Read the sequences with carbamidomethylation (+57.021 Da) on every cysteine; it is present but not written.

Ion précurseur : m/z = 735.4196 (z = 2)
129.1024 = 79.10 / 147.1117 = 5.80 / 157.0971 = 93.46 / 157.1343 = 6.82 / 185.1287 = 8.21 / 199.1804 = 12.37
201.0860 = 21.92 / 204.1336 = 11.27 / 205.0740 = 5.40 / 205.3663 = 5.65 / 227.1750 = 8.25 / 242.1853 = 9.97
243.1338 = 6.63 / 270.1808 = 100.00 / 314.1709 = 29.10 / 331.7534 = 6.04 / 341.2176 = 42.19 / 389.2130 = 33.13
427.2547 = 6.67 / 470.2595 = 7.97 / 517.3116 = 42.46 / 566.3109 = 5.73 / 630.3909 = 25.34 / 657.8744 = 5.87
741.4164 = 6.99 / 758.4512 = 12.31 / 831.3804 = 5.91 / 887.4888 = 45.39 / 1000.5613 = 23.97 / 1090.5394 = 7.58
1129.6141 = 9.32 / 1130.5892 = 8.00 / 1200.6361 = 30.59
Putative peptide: [Carbamyl]-LLAELEQLKGQGK
Probability: 99%
Other candidates: none
Modified residues: carbamylation on the N-terminus; Elemental formula: C64H112N18O21; Calculated mass: 1468.8249 Da; Precursor error: -0.2 ppm; From protein: Vimentin (VIM, P08670); Position in protein: 131-143; Organism: Homo sapiens; Precursor neutral mass: 1468.825 Da
Marked peaks: y1 at 147.1117, y2 at 204.1336, y4 at 389.2130, y5 at 517.3116, y6 at 630.3909, y7 at 758.4512, y8 at 887.4888, y9 at 1000.5613, y10 at 1129.6141, y11 at 1200.6361, b1 at 157.0971, b2 at 270.1808, b3 at 341.2176, b4 at 470.2595, y7-17 at 741.4164, a1 at 129.1024, a2 at 242.1853, int. LA-28 at 157.1343, int. LA at 185.1287, int. AE at 201.0860, int. EL at 243.1338, int. LAE at 314.1709, int. LAEL at 427.2547

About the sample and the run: Organism(s): Homo sapiens. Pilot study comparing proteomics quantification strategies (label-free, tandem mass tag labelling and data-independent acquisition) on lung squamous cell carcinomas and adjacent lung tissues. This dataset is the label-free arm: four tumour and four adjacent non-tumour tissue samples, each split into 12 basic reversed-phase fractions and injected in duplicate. Sample conditions: material: lung tissue; clinical group: lung squamous cell carcinoma tumor; method: label-free LC-MS/MS, Q Exactive, basic reversed-phase fractionation; fraction: bRPLC fraction 04. The technique used to fragment the peptides was HCD.